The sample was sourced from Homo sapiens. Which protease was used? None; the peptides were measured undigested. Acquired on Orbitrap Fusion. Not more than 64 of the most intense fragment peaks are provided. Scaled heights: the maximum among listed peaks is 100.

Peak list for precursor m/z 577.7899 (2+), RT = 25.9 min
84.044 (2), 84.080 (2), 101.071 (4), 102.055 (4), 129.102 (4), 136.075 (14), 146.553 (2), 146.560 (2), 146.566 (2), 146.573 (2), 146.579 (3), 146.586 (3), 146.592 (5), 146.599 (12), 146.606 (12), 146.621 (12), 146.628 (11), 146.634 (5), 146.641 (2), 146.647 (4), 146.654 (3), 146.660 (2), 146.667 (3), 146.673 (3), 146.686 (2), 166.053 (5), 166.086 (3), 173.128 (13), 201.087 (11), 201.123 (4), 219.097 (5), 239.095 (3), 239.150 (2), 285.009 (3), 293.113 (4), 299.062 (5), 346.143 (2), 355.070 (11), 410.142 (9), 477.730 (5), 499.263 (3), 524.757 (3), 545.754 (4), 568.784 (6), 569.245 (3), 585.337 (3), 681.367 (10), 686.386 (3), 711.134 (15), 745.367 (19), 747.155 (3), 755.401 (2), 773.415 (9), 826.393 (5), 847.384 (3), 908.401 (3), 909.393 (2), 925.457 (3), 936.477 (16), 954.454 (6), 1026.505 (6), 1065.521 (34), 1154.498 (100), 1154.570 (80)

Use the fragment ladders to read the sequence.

The precursor sits at m/z 577.7899 with charge 2+, so the neutral mass is 1153.565 Da.

y ladder (C-terminus first), start = water + proton (19.018):
y2 219.097: +200.079 = maybe A + E, or C + P; order not shown
y? 826.393: +607.296 = a gap that this step does not resolve
y? 954.454: +128.061 = Q
Mass difference, last y ion to MH+: 200.12 = maybe L/I + S, or T + V; order not shown

b series from the N-terminal end, starting value H+ (1.007):
b2 201.123: +200.116 = maybe L/I + S, or T + V; order not shown
b? 585.337: +384.214 = a gap that this step does not resolve
b? 686.386: +101.049 = T
b? 773.415: +87.029 = S
b? 936.477: +163.062 = Y
b? 1065.521: +129.044 = E
What remains between the final b ion and the whole peptide (MH+, less water)? 71.04 = A

Given the precursor mass, the b ion at 585.337 and the y ion at 826.393 break bonds that are 256.15 apart: maybe K + Q; order not shown

Reading, N- to C-terminus: [200.116]Q[256.15]TSYEA (unresolved stretches are given as masses).

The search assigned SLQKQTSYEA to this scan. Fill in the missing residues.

200.116 = SL (calculated 200.116)
256.15 = KQ (calculated 256.154)
Whole peptide: calculated 1153.562 Da, measured 1153.565.

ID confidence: near certain, 99%
Fragment matches:
E-H2O immonium: 84.044
K-NH3 immonium: 84.080
Q immonium: 101.071
E immonium: 102.055
Y immonium: 136.075
a2: 173.128
y2-H2O: 201.087
b2: 201.123
y2: 219.097
y8²⁺: 477.730
prec-H2O²⁺: 568.784
b5: 585.337
b6: 686.386
b7-H2O: 755.401
b7: 773.415
y7: 826.393
b8: 936.477
y8: 954.454
b9: 1065.521
prec: 1154.570